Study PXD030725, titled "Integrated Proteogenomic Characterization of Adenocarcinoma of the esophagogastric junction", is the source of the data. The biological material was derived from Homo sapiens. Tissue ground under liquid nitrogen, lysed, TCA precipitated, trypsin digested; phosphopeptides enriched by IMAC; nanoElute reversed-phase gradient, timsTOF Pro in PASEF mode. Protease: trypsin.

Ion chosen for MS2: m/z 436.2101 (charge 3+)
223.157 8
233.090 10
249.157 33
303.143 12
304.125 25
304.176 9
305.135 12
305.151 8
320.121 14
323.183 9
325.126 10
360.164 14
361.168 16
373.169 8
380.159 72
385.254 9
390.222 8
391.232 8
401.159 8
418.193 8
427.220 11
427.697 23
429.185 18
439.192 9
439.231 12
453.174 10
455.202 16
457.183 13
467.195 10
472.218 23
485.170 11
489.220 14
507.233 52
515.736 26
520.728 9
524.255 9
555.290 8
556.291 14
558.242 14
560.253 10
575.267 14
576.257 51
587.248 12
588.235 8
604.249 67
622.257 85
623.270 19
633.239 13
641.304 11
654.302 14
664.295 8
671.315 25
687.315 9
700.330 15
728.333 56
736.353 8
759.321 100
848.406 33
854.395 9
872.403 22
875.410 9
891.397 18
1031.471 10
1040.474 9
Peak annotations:
- 303.14: y2
- 360.16: y3
- 507.23: y4
- 622.26: y5
- 759.32: y6
- 380.16: y6^2+
- 872.40: y7
- 472.22: y8^2+
- 515.74: y9^2+
- 489.22: y4-H2O
- 604.25: y5-H2O
- 854.40: y7-H2O
- 427.70: y7-H2O^2+
- 249.16: a2
- 320.12: int(DFG)
- 457.18: int(HDFG)
Peptide call: LYSAIHDFGFH - 99%
Modifications: none
Matched intensity: 47%
Bond coverage: 8 of 10
Protein match: Annexin A10 (ANXA10, Q9UJ72)
Residues: 256-266
Protein's organism: Homo sapiens
Measured neutral mass: 1305.608 Da
Termini: one end was not made by the enzyme
Order not shown by the fragments: L1-Y2, F10-H11